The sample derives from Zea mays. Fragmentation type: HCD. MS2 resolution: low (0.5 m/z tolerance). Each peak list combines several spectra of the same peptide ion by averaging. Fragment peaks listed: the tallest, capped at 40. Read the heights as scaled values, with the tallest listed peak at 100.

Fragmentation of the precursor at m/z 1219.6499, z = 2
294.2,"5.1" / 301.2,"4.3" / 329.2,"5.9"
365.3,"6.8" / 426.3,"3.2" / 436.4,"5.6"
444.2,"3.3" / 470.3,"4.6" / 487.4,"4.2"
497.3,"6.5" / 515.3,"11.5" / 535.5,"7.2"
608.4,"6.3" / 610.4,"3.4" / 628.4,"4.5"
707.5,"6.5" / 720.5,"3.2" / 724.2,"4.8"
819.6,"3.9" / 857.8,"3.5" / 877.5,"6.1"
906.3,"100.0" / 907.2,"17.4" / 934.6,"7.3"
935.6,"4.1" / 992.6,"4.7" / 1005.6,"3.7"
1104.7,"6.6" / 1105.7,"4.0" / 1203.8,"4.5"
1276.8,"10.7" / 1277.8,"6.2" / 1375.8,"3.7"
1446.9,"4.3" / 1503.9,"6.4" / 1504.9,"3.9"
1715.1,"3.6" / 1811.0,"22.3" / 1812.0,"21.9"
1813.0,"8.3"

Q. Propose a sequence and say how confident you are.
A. IADSAGLPPLGAVGQVDAVVNEAFK, 0.98

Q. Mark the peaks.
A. y_2 = 294.2 | y_3 = 365.3 | a_6 = 487.4 | b_6-H2O = 497.3 | b_6 = 515.3 | y_5 = 608.4 | b_7-H2O = 610.4 | b_7 = 628.4 | y_17++ = 857.8 | y_8 = 877.5 | y_18++ = 906.3 | b_10 = 935.6 | y_12 = 1276.8 | y_12 M+1 = 1277.8 | y_13 = 1375.8 | y_15 = 1503.9 | y_15 M+1 = 1504.9 | b_19-NH3 = 1715.1 | y_18 = 1811.0 | y_18 M+1 = 1812.0

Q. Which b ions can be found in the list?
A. b6, b7 and b10.